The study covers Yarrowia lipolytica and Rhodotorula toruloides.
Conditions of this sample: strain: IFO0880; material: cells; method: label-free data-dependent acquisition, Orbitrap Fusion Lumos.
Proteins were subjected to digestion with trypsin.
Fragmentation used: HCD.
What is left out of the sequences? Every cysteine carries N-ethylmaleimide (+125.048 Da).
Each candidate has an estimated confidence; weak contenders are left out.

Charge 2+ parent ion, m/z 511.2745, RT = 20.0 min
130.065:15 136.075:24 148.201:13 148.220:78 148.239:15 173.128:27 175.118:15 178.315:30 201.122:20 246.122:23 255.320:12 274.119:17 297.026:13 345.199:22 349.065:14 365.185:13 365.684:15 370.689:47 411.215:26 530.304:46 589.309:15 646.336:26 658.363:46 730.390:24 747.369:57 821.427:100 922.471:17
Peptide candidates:
1) VTYQQVQR: secure, 99%
Molecular formula: C44H72N14O14 | Calculated mass: 1020.5352 Da | Mass error: -0.8 ppm | Backbone bonds with an ion: 5 of 7 | Order not fixed by the main ion series: Q5-Q7
Matched peaks:
136.075 imm(Y)
173.128 a2
175.118 y1
201.122 b2
411.215 y6^2
530.304 y4
658.363 y5
821.427 y6
922.471 y7